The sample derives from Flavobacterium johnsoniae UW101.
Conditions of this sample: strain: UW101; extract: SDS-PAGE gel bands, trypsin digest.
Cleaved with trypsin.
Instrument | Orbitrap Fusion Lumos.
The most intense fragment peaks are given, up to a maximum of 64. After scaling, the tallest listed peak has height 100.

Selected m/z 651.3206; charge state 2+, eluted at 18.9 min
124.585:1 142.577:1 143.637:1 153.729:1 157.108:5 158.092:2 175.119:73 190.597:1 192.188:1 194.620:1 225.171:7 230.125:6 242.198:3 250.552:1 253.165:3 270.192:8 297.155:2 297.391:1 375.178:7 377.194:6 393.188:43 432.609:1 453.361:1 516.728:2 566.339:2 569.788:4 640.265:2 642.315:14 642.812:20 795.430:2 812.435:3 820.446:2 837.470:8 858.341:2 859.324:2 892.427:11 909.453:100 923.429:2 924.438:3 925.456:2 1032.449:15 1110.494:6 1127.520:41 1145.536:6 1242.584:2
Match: RIPAQGGNDW[+31.9898]R [90%]
Mods: dioxidation on W10
Monoisotopic mass: 1300.6272 Da
Explained intensity: 85%
Cleavages seen: 5 of 10
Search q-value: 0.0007
Taxon: Flavobacterium johnsoniae
Precursor neutral mass: 1300.627 Da
Order not fixed by the main ion series: P3-Q5, G6-D9
Marked peaks:
175.119	y1
393.188	y2
1032.449	y9
516.728	y9^2
1145.536	y10
270.192	b2
566.339	b5
909.453	b9
1127.520	b10
157.108	y1-H2O
158.092	y1-NH3
375.178	y2-H2O
253.165	b2-NH3
892.427	b9-NH3
1110.494	b10-NH3
242.198	a2
642.315	p-H2O^2
642.812	p-NH3^2
297.155	PAQ internal